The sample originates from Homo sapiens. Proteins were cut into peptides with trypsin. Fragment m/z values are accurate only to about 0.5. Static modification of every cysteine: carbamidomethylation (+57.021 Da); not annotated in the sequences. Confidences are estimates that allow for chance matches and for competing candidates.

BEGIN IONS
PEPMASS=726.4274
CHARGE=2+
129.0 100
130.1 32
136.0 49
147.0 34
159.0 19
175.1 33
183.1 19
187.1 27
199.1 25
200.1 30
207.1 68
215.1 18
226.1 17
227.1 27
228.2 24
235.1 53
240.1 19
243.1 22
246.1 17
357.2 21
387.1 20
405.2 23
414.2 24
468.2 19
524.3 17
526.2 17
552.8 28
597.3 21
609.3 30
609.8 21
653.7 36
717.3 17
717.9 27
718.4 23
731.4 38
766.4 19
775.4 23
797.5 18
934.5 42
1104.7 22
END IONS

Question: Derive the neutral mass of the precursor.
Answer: 1450.840 Da, found by subtracting 1.00728 from the m/z and multiplying the difference by 2.

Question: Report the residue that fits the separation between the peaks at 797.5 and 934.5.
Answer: That is a gap of 137.0, so it matches histidine (H) (residue mass 137.1).

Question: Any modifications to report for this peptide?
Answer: No, nothing to report.

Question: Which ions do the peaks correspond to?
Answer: 147.0 -> y1, 357.2 -> y3, 414.2 -> y4, 797.5 -> y7, 934.5 -> y8, 468.2 -> y8 2+, 524.3 -> y9 2+, 1104.7 -> y10, 552.8 -> y10 2+, 609.3 -> y11 2+, 235.1 -> b2, 405.2 -> b4, 653.7 -> b12 2+, 129.0 -> y1-H2O, 243.1 -> y2-NH3, 387.1 -> b4-H2O, 207.1 -> a2, 717.3 -> parent-H2O 2+, 718.4 -> parent-NH3 2+

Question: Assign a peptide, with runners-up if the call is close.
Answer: SFLGIHRLNGPLK
Estimated probability: 0.99

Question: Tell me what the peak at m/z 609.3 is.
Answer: Identity of m/z 609.3: y11 2+ - the last 11 residues (LGIHRLNGPLK), charge 2+.

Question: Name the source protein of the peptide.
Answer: Alpha-2-macroglobulin-like protein 1 (A2ML1, A8K2U0), residues 451 to 463.